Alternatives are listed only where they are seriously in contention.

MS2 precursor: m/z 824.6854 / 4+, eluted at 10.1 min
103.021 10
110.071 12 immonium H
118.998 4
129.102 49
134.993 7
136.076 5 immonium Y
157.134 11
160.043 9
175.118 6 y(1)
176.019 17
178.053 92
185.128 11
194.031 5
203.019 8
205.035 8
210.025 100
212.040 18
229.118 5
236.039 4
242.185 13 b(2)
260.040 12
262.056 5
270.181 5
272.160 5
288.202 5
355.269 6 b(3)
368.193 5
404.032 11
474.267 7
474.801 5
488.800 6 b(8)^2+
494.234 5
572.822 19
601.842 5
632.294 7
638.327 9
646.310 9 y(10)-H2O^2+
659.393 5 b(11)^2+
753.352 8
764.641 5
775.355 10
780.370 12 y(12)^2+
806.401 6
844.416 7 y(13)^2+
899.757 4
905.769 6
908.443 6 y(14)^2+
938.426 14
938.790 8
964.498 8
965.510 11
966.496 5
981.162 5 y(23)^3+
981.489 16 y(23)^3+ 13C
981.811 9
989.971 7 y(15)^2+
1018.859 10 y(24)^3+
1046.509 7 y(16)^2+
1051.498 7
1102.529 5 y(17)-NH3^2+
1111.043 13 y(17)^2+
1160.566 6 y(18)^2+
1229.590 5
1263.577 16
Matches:
  LKLKVEQHVELYQKYSNNSWRYLSNR, 0.90
Modified residues: none; Molecular formula: C149H231N43O42; Precursor error: -4.1 ppm; Share of listed intensity explained: 21%; Cleavages seen: 10 of 25; From protein: Transforming growth factor beta-1 proprotein (TGFB1, P01137); Taxon: Homo sapiens; Residues the ladder does not order: L1-K2, K4-H8, Y15-N25

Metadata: The analysed material came from Homo sapiens. The study examines whether PAD2 enzymatically citrullinates the latency-associated peptide (LAP) of TGF-beta1 and maps the modified arginines. LAP incubated with PAD2 is compared with LAP alone by LC-MS/MS, partly using inclusion-list acquisition. Recorded for this sample: material: recombinant latency-associated peptide of TGF-beta1. The peptides come from proteins digested with trypsin. Which fragmentation method? HCD.